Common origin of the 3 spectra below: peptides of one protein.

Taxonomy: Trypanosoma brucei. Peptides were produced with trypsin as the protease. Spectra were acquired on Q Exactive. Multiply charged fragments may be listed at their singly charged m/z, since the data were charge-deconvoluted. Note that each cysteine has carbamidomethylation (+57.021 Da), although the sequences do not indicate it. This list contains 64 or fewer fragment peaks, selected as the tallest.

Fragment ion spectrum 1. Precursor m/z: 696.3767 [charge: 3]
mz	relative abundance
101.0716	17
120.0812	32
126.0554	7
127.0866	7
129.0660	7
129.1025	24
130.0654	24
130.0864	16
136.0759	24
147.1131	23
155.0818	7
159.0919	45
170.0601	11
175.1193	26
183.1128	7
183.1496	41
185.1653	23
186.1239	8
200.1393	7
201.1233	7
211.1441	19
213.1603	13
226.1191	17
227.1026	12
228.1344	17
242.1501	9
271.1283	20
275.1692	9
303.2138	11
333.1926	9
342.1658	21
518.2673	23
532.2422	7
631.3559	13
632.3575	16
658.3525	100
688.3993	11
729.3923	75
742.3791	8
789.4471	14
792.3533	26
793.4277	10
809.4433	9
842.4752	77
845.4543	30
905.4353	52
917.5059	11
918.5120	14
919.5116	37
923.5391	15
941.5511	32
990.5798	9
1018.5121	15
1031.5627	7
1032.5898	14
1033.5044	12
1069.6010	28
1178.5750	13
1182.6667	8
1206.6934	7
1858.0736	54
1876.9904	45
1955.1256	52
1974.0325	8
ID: LPPEFSAYIQVIAPEEKR - 99%
Peaks accounted for: {"658.3525": "y5", "842.4752": "y7", "729.3923": "y6", "905.4353": "b8", "1876.9904": "y16", "183.1496": "a2", "941.5511": "y8", "120.0812": "imm F", "1069.6010": "y9", "175.1193": "y1", "136.0759": "imm Y", "185.1653": "internal VI-CO", "211.1441": "b2", "101.0716": "imm Q", "228.1344": "internal QV", "923.5391": "y8-H2O", "213.1603": "internal VI", "227.1026": "internal PE", "303.2138": "y2", "242.1501": "internal IQ", "1974.0325": "y17", "742.3791": "b7", "532.2422": "internal PEFSA", "200.1393": "internal QV-CO"}

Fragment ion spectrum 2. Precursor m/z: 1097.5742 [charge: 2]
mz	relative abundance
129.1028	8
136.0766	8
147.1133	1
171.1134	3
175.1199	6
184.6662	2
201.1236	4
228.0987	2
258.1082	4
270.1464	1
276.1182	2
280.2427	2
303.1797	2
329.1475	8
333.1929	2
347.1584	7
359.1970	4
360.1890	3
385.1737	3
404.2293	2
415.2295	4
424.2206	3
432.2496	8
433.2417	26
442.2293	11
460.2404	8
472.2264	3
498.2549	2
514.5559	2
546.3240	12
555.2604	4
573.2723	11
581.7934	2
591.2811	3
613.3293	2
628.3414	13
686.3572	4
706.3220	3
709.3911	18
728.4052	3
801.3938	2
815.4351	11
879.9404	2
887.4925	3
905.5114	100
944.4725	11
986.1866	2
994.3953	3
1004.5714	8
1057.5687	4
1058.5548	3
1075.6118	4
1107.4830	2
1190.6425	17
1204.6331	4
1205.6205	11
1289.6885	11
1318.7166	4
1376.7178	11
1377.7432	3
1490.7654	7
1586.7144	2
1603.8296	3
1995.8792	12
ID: TSSALMLNSVDAVPVYIGTQK - 99%
Peaks accounted for: {"905.5114": "y8", "433.2417": "y4", "709.3911": "y6", "1190.6425": "y11", "546.3240": "y5", "1376.7178": "y13", "573.2723": "b6-H2O", "1289.6885": "y12", "442.2293": "b5-H2O", "136.0766": "imm Y", "129.1028": "y1-H2O", "1004.5714": "y9", "329.1475": "b4-H2O", "460.2404": "b5", "347.1584": "b4", "1490.7654": "y14", "686.3572": "b7-H2O", "258.1082": "b3-H2O", "415.2295": "y4-H2O", "359.1970": "y3-NH3", "1075.6118": "y10", "887.4925": "y8-H2O", "591.2811": "b6", "360.1890": "internal PVY", "171.1134": "internal AV", "276.1182": "b3", "801.3938": "b8-NH3", "147.1133": "y1"}

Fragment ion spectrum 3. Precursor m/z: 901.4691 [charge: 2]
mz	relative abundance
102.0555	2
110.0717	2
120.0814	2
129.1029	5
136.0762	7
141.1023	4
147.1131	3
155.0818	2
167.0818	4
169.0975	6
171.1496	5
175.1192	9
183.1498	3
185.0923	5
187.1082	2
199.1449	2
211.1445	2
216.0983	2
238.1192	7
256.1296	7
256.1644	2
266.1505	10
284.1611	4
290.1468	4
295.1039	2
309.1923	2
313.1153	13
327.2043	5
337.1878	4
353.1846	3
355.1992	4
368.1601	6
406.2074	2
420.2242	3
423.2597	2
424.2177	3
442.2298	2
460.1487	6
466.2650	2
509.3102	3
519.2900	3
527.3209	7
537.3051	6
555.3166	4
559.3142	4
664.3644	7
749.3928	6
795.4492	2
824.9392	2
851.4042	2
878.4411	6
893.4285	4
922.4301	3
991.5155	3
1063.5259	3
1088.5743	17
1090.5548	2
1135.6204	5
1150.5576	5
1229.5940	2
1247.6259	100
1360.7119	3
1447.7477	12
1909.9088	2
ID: APSVSLPSGLNDTLSSTR - 99%
Peaks accounted for: {"1247.6259": "y12", "1447.7477": "y14", "266.1505": "internal PSV-H2O", "175.1192": "y1", "527.3209": "a6", "256.1296": "b3", "664.3644": "y6", "238.1192": "b3-H2O", "537.3051": "b6-H2O", "169.0975": "b2", "185.0923": "internal PS", "327.2043": "a4", "337.1878": "b4-H2O", "893.4285": "y8", "355.1992": "b4", "141.1023": "a2", "284.1611": "internal PSV", "167.0818": "internal PS-H2O", "555.3166": "b6", "1360.7119": "y13", "424.2177": "b5-H2O", "183.1498": "internal LP-CO", "442.2298": "b5", "211.1445": "internal LP", "187.1082": "internal SV"}

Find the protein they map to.
LolA-like domain-containing protein (Tb09.v1.0650, Q38DP0).

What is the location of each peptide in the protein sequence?
LPPEFSAYIQVIAPEEKR (251-268), TSSALMLNSVDAVPVYIGTQK (356-376), APSVSLPSGLNDTLSSTR (497-514).

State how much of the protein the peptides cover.
That is 57 of 561 residues, so 10%.